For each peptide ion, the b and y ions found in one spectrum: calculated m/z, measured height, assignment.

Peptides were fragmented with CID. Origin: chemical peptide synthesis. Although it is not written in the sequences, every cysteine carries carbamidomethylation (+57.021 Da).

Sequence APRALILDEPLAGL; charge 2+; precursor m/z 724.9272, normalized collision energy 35
(260.160 30) [y3] (325.198 20) [b3] (373.245 10) [y4] (396.235 40) [b4] (425.761 20) [b8^2] (470.297 360) [y5] (490.282 20) [b9^2] (509.319 90) [b5]
(538.809 90) [b10^2] (595.351 360) [b11^2] (599.340 120) [y6] (622.404 340) [b6] (630.869 999) [b12^2] (640.882 20) [y12^2] (659.380 679) [b13^2] (689.409 210) [y13^2]
(714.367 30) [y7] (735.488 150) [b7] (827.451 150) [y8] (850.515 220) [b8] (940.535 50) [y9] (979.557 559) [b9] (1076.610 30) [b10] (1124.656 20) [y11]
(1189.694 140) [b11] (1260.731 30) [b12]

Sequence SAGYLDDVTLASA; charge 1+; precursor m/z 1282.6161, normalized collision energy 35
(492.245 68) [b5] (607.272 55) [b6] (722.299 82) [b7] (791.378 27) [y8] (821.368 356) [b8] (904.462 246) [y9] (922.415 192) [b9] (1035.499 698) [b10]
(1106.536 999) [b11] (1124.547 82) [y11] (1193.568 643) [b12]

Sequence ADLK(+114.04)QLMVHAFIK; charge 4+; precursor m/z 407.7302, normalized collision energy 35
(130.602 20) [y2^2] (147.113 30) [y1] (187.071 100) [b2] (260.197 10) [y2] (271.650 290) [b4^2] (300.155 80) [b3] (308.184 30) [y5^2] (320.190 50) [y8^3]
(335.680 140) [b5^2] (357.719 150) [y6^2] (362.876 140) [y9^3] (384.206 30) [b9^3] (392.222 120) [b6^2] (423.239 519) [y7^2] (443.588 250) [y10^3] (456.908 10) [b11^3]
(457.742 20) [b7^2] (478.302 20) [y4] (479.781 899) [y8^2] (481.283 999) [y11^3] (519.625 210) [y12^3] (542.293 60) [b4] (543.810 360) [y9^2] (615.361 40) [y5]
(670.352 40) [b5] (714.430 20) [y6]

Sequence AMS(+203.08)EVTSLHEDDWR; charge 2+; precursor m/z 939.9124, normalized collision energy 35
(361.198 40) [y2] (838.874 999) [y12^2] (857.354 10) [y6] (1518.626 20) [b12] (1676.740 20) [y12]

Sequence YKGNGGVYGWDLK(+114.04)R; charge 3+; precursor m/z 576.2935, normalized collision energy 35
(175.119 70) [y1] (260.629 90) [b5^2] (265.674 40) [y3^2] (289.140 10) [b6^2] (292.166 140) [b2] (323.188 80) [y4^2] (338.674 20) [b7^2] (349.187 20) [b3]
(416.227 310) [y5^2] (417.257 390) [y2] (420.206 30) [b8^2] (444.738 360) [y6^2] (448.717 90) [b9^2] (463.230 70) [b4] (520.251 160) [b5] (526.270 839) [y7^2]
(530.341 539) [y3] (541.756 210) [b10^2] (599.270 260) [b11^2] (604.315 50) [y9^2] (632.825 60) [y10^2] (645.368 999) [y4] (655.812 60) [b12^2] (676.341 509) [b7]
(689.847 50) [y11^2] (718.357 490) [y12^2] (776.881 320) [b13^2] (782.405 90) [y13^2] (831.447 270) [y5] (839.405 260) [b8] (888.469 430) [y6] (896.426 200) [b9]
(1051.532 110) [y7] (1082.505 30) [b10] (1197.532 30) [b11]